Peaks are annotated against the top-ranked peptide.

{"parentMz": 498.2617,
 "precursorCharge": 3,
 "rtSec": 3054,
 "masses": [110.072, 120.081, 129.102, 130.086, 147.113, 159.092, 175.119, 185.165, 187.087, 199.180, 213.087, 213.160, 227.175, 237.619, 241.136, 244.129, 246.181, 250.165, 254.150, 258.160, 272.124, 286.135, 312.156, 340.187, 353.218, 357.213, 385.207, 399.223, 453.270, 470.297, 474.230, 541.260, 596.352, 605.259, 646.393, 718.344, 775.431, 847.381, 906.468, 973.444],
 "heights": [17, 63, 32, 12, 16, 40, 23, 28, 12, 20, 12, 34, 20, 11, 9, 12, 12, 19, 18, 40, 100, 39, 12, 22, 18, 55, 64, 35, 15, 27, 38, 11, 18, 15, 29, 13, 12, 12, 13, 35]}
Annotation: y1 +K at 147.113, y2 +V at 246.181, y5²⁺ +PGV at 250.165, y6 +F at 646.393, y7 +E at 775.431, b5 at 605.259, b6 +L at 718.344, b7 +E at 847.381, y1-H2O at 129.102, y1-NH3 at 130.086, b3-NH3 at 312.156, b5-CH4SO at 541.260, int PGV at 254.150, int PGVV at 353.218, Imm-F at 120.081
Likeliest peptide: AKEEM(+15.99)LEFPGVVK
ID confidence: very high
Formula: C67H109N15O21S | Error: -0.7 ppm | Share of listed intensity explained: 29% | Organism: Paracoccus denitrificans | Residues the ladder does not order: A1-M5, P9-V11

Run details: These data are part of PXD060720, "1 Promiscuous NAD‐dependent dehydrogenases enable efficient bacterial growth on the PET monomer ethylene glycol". Sample: Paracoccus denitrificans SD1. The study asks which enzymes let Paracoccus denitrificans grow on the PET monomer ethylene glycol. Label-free whole-cell proteomics compared cells grown on ethylene glycol with cells grown on glyoxylate, and also profiled laboratory-evolved strains grown on ethylene glycol. Sample details: material: cells. The proteins had been digested by trypsin. These are HCD spectra acquired on Orbitrap Exploris 480.